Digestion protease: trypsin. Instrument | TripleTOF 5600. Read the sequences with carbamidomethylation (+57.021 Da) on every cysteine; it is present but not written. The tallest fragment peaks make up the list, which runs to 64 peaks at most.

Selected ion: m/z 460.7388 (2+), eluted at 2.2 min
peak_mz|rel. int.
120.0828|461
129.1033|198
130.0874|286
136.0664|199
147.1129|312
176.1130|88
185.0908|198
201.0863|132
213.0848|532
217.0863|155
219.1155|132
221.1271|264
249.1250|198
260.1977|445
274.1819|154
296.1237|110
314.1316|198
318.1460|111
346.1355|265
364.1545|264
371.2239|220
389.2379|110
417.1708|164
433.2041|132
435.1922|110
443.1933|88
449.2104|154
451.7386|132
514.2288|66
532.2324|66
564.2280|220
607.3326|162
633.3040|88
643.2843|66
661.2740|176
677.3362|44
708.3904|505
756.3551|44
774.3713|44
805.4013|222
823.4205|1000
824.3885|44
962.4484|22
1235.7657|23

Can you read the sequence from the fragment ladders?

The precursor is at m/z 460.7388, its charge is 2+, and its neutral mass is 919.463 Da.

Beginning at water plus a proton (19.018), read the y ions from the C-terminus:
y1 147.1129: +128.0951 = K
y2 260.1977: +113.0848 = L/I
y3 389.2379: +129.0402 = E
y(n) 708.3904: +319.1525 = a gap that may be R + Y (this step gives no order)
y(n) 823.4205: +115.0301 = D
Mass difference, last y ion to MH+: 97.05 = P

Stepping through the b ions from the N-terminus, beginning from a proton (1.007):
b2 213.0848: +212.0775 = a gap that may be D + P (this step gives no order)
b3 314.1316: +101.0468 = T
b5 532.2324: +218.1008 = a gap that may be A + F (this step gives no order)
b6 661.2740: +129.0416 = E
b7 774.3713: +113.0973 = L/I
From the last b ion to the whole peptide (MH+ - H2O): 128.09 = K

So far the sequence reads PDT<218.1008>ELK, with masses in place of the unread parts. Any L could be I.

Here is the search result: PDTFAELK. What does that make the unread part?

218.1008 = FA (calculated 218.106)
The whole peptide comes to 919.465 Da, against 919.463 measured.

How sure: 0.99
Fragment ions:
120.0828  immonium F
129.1033  y1-H2O
130.0874  y1-NH3
147.1129  y1
185.0908  a2
201.0863  internal AE
213.0848  b2
260.1977  y2
296.1237  b3-H2O
314.1316  b3
371.2239  y3-H2O
389.2379  y3
443.1933  b4-H2O
451.7386  prec-H2O²⁺
514.2288  b5-H2O
532.2324  b5
643.2843  b6-H2O
661.2740  b6
708.3904  y6
756.3551  b7-H2O
774.3713  b7
805.4013  y7-H2O
823.4205  y7